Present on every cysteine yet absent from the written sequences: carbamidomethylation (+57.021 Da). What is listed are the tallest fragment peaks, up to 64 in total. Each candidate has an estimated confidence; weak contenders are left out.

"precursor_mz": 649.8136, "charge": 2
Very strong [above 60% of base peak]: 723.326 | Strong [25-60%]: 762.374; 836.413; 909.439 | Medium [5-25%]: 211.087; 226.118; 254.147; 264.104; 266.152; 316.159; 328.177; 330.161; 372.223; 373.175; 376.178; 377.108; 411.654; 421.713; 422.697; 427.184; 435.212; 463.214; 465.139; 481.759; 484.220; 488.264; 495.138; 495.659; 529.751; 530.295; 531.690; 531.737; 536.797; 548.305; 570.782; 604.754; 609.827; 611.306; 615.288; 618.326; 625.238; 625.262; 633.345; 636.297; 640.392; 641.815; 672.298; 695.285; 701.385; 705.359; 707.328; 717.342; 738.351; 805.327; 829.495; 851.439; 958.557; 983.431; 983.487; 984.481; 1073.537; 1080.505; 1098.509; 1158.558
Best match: SLDFLSCTDLK - near certain
Molecular formula: C56H91N13O20S | Protein: N-acetylneuraminate lyase (NPL, Q29RY9) | Position in protein: 302-312 | Species: Bos taurus
Annotation:
mz,ion
636.30,y5
723.33,y6
836.41,y7
983.49,y8
1098.51,y9
463.21,b4
1080.51,y9-H2O
330.16,internal TDL
377.11,internal CTD

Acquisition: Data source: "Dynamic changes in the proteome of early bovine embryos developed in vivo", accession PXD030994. The sample comes from Bos taurus. Digestion: trypsin. The experiment used timsTOF Pro as its mass spectrometer.